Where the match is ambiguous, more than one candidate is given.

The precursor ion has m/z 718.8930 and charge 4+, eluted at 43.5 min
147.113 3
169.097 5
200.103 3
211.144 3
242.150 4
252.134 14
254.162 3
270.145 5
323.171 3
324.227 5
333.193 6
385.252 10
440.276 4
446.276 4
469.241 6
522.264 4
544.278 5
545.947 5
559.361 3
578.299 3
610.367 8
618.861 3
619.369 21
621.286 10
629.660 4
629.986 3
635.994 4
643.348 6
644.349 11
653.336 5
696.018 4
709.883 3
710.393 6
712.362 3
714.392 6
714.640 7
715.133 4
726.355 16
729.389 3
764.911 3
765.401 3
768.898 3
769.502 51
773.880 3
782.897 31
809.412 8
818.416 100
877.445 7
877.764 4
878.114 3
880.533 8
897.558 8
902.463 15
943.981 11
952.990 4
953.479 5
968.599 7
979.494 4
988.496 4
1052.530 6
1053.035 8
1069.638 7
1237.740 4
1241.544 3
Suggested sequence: RPHAEEPGEHTPLLAPATAQPLLLWK [0.99]
PTMs: none
Precursor mass error: +1.2 ppm
Matched intensity: 80%
Cleavages seen: 14 of 25
Ion assignments: 147.11 [y(1)], 169.10 [internal AP], 200.10 [internal AQ], 211.14 [internal PL], 252.13 [internal PAT-H2O], 254.16 [b(2)], 270.15 [internal PAT], 324.23 [internal PLL], 333.19 [y(2)], 385.25 [y(6)^2+], 446.28 [y(3)], 469.24 [internal PATAQ], 522.26 [b(14)^3+], 545.95 [b(15)^3+], 559.36 [y(4)], 578.30 [b(16)^3+], 610.37 [y(11)-H2O^2+], 619.37 [y(11)^2+], 621.29 [b(11)^2+], 714.39 [parent-H2O^4+], 714.64 [parent-NH3^4+], 726.36 [b(13)^2+], 769.50 [y(6)], 782.90 [b(14)^2+], 809.41 [b(15)-H2O^2+], 818.42 [b(15)^2+], 880.53 [y(7)-NH3], 897.56 [y(7)], 902.46 [b(17)^2+], 943.98 [b(18)-H2O^2+], 952.99 [b(18)^2+], 968.60 [y(8)], 979.49 [b(19)-H2O^2+], 988.50 [b(19)^2+], 1052.53 [b(20)^2+], 1053.04 [b(20)^2+ iso1], 1069.64 [y(9)], 1237.74 [y(11)]

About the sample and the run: Sample conditions: run type: standard. Ions fragmented via HCD. The peptides are synthetic standards.